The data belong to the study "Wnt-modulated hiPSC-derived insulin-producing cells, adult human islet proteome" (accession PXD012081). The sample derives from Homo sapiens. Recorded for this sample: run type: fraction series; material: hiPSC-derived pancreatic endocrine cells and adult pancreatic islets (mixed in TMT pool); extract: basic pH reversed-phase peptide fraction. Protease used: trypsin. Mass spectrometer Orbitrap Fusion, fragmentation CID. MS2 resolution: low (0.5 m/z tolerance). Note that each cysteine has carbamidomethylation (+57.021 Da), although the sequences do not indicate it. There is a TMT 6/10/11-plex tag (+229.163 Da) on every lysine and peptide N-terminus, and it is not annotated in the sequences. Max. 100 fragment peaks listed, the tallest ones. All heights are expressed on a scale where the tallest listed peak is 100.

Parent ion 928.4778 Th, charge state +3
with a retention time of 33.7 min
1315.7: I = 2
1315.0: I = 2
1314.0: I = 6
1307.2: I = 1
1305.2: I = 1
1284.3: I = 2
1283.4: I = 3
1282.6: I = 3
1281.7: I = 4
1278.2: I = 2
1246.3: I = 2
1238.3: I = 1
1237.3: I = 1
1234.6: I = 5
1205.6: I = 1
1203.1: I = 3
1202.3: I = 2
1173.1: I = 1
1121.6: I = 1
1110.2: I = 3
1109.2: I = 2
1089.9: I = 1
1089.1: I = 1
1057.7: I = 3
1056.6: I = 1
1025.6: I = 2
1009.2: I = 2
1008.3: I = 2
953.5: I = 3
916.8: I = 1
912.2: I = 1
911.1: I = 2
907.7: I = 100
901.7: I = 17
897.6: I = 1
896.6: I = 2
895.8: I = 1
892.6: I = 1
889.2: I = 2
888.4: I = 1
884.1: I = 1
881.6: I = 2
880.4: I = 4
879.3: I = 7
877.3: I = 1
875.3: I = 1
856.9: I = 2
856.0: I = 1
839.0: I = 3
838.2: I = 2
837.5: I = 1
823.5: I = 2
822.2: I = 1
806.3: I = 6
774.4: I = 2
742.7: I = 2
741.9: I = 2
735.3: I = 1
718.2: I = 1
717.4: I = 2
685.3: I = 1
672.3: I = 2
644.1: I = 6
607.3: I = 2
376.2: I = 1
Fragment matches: y3 at 607.3, b10^2 at 838.2, y6 at 879.3, y6 iso1 at 880.4
Proposed peptides: {"SPEEKQEM[+15.9949]LQTEGSQCAK": "probable"}
Modified residues: oxidation on M8
Formula: C107[13C]12H198N27[15N]3O41S2
Matched intensity: 6%
From protein: V-type proton ATPase subunit H (ATP6V1H, Q9UI12)
Position in protein: 58-75
Neutral mass: 2782.412 Da